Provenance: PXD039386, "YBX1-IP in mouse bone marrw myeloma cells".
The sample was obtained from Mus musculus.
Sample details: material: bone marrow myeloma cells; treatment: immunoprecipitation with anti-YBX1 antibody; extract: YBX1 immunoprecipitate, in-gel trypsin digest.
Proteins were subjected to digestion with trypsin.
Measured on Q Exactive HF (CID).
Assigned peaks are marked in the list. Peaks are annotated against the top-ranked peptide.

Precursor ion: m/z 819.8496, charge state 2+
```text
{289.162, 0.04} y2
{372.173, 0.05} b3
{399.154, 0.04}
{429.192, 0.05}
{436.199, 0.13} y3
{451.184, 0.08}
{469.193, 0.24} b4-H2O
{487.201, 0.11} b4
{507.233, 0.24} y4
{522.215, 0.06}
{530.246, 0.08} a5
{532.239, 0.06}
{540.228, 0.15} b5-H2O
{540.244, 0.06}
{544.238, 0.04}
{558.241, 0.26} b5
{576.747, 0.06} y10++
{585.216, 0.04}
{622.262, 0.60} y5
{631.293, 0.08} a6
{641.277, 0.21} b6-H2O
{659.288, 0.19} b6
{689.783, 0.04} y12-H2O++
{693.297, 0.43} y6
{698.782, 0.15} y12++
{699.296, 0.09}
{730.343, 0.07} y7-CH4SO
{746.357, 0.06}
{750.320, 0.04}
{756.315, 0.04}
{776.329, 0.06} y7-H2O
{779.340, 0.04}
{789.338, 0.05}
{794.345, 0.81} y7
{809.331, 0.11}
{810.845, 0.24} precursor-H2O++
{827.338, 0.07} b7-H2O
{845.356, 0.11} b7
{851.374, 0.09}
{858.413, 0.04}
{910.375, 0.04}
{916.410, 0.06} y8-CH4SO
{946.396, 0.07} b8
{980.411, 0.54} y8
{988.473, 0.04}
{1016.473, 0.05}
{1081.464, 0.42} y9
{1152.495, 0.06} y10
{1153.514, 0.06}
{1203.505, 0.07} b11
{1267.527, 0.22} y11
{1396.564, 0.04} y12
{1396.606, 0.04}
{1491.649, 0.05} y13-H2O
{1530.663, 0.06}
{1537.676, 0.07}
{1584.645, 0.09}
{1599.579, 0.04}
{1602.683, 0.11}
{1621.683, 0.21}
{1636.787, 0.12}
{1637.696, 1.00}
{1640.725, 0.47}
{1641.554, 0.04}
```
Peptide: ELEDATE(+57.02)TADAM(+15.99)NR (0.90)
PTMs: carbamidomethylation on E7 and oxidation on M12
Precursor mass error: +0.5 ppm
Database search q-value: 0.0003
Measured neutral mass: 1637.685 Da